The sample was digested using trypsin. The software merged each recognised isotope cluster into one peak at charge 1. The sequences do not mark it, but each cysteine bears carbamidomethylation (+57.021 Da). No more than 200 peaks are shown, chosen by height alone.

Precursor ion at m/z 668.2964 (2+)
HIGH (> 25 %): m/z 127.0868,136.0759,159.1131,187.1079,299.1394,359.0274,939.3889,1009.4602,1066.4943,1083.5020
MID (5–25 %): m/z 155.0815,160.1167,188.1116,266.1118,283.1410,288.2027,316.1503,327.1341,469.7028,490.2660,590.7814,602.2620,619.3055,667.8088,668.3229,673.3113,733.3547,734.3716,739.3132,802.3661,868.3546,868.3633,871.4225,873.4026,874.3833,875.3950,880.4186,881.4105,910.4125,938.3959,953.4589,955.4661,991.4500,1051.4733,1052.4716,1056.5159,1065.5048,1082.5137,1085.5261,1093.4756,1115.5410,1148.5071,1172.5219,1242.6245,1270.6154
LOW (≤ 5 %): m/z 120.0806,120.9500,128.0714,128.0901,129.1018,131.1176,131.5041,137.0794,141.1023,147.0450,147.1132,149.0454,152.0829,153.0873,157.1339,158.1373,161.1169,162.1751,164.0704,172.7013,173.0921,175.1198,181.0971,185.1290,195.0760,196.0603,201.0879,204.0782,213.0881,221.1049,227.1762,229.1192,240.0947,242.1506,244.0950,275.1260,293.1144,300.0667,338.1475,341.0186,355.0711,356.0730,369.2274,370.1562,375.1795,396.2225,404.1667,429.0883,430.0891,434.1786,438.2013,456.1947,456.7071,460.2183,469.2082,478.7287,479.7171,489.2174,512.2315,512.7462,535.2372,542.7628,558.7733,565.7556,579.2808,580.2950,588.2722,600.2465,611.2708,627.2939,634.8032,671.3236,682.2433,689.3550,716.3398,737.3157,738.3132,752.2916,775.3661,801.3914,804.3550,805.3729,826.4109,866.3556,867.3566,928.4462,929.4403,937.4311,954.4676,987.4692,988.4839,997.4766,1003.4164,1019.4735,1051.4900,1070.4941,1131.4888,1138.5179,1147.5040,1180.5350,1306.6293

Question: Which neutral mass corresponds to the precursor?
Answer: 1334.578 Da; that is (m/z − 1.00728) times 2.

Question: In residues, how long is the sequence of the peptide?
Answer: 10 residues.

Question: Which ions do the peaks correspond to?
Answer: 120.08 = immonium F; 136.08 = immonium Y; 137.08 = immonium Y iso1; 175.12 = y1; 288.20 = y2; 299.14 = a2; 316.15 = int(SDL); 327.13 = b2; 490.27 = y4; 619.31 = y5; 733.35 = y6; 880.42 = y7; 991.45 = y8-18; 1009.46 = y8; 1172.52 = y9

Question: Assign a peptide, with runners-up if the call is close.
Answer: YYEFNESDLR (confidence 0.99)

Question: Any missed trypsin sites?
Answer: Count: 0.

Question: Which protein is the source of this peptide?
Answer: Dynein heavy chain, cytoplasmic (LOC118274050, A0A9R0EEP0, Spodoptera frugiperda), residues 4214 to 4223 (other genes whose proteins hold it: 3).

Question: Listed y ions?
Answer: y1, y2, y4, y5, y6, y7, y8 and y9.